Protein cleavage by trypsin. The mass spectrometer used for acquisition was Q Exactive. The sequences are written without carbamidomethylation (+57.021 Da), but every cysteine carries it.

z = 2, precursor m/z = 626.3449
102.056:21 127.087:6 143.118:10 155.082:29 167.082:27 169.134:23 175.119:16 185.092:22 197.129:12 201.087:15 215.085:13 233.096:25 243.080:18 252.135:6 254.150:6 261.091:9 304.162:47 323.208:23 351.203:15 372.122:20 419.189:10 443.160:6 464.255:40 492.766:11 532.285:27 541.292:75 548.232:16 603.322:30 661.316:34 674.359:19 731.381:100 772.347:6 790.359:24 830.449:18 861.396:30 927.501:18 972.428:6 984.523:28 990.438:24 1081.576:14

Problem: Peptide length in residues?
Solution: Length: 15 residues.

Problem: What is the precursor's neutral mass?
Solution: Computed: 1250.675 Da. Method: (m/z − 1.00728) × 2.

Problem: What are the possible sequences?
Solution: GIPGPVGAAGATGAR (0.99)

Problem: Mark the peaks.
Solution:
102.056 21 ?
127.087 6 internal PG-CO
143.118 10 a2
155.082 29 internal PG
167.082 27 ?
169.134 23 internal PV-CO
175.119 16 y1
185.092 22 ?
197.129 12 internal PV
201.087 15 ?
215.085 13 ?
233.096 25 ?
243.080 18 ?
252.135 6 internal PGP
254.150 6 internal GPV
261.091 9 ?
304.162 47 ?
323.208 23 ?
351.203 15 internal PGPV
372.122 20 ?
419.189 10 ?
443.160 6 ?
464.255 40 y11^2
492.766 11 y12^2
532.285 27 y6
541.292 75 y13^2
548.232 16 ?
603.322 30 y7
661.316 34 ?
674.359 19 y8
731.381 100 y9
772.347 6 ?
790.359 24 ?
830.449 18 y10
861.396 30 ?
927.501 18 y11
972.428 6 ?
984.523 28 y12
990.438 24 ?
1081.576 14 y13
Looks chimeric with: EMEAELEDER (2+), giving 261.091 b2; 304.162 y2; 419.189 y3; 548.232 y4; 661.316 y5; 790.359 y6; 861.396 y7; 990.438 y8